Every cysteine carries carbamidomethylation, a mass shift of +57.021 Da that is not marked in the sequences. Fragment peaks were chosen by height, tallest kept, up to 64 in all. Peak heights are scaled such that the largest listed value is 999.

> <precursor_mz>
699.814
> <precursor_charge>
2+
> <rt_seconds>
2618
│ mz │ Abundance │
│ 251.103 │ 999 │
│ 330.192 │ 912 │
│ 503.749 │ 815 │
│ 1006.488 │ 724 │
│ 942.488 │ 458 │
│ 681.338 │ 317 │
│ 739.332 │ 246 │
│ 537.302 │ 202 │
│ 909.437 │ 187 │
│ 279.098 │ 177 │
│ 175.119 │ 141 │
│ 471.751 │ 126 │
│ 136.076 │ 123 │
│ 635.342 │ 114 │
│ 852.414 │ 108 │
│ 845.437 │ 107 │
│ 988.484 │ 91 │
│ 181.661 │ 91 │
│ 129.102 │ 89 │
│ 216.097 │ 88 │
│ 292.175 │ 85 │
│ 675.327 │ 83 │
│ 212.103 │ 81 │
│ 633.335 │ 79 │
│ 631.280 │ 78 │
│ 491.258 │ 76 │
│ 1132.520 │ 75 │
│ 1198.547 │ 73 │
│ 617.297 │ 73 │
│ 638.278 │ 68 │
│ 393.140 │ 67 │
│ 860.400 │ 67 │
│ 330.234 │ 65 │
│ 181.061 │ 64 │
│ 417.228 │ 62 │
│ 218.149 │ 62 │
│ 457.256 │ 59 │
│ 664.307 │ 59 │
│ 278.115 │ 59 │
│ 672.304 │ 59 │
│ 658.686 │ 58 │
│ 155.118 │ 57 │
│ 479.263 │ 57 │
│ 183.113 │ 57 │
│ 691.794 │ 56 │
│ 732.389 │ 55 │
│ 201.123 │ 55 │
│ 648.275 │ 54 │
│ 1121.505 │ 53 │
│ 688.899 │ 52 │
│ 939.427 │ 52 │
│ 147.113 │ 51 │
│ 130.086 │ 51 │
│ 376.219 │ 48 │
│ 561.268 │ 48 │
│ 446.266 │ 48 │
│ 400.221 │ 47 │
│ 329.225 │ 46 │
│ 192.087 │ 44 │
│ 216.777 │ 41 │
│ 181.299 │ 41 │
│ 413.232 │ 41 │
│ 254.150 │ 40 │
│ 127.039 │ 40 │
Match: DYNPGLTM(+15.99)DSAAK - 99%
Mods: oxidation on M8
Organism: Mycobacterium tuberculosis
Observed mass: 1397.613 Da
Residues whose order the peaks leave open: D1-Y2, M8-D9, S10-A11
Explained peaks: 129.102 y1-H2O; 130.086 y1-NH3; 136.076 imm(Y); 147.113 y1; 201.123 y2-NH3; 212.103 int(NP); 218.149 y2; 251.103 a2; 278.115 int(YN); 279.098 b2; 376.219 y4; 393.140 b3; 471.751 y10-CH4SO 2+; 503.749 y10 2+; 631.280 int(PGLTM(+15.99)D); 638.278 y6; 675.327 y7-CH4SO; 739.332 y7; 845.437 y9-CH4SO; 852.414 y8; 909.437 y9; 942.488 y10-CH4SO; 988.484 y10-H2O; 1006.488 y10

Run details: Sample source (organism): Mycobacterium tuberculosis H37Rv. Digest: trypsin. Data acquired on Orbitrap Eclipse.